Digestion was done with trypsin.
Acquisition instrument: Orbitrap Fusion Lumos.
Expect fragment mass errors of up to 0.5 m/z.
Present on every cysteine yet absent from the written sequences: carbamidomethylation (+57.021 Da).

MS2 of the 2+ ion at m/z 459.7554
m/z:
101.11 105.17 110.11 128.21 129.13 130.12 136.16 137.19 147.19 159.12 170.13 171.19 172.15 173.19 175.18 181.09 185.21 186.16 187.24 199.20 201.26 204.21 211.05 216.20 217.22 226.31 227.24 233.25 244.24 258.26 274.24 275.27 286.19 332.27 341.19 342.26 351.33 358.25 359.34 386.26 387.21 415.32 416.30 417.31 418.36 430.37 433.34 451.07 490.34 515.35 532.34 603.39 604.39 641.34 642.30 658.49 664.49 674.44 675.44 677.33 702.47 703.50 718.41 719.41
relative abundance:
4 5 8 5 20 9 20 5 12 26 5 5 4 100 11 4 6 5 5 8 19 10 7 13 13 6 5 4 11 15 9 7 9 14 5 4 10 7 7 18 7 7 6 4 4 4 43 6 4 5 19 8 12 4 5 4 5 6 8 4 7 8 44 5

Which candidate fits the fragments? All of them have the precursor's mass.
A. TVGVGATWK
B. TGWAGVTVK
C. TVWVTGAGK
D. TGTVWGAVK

C (TVWVTGAGK). Matched b and y fragment ions: 5 for A, 3 for B, 11 for C and 4 for D.

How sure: 99%
Interpreted peaks:
- 173.19: a2
- 718.41: y7
- 433.34: y5
- 159.12: Imm-W
- 129.13: y1-H2O
- 532.34: y6
- 201.26: b2
- 258.26: y3-NH3
- 332.27: y4
- 217.22: y5^2+
- 147.19: y1
- 204.21: y2
- 275.27: y3
- 359.34: a3
- 415.32: y5-H2O
- 187.24: y2-NH3
- 719.41: y7 M+1
- 515.35: y6-NH3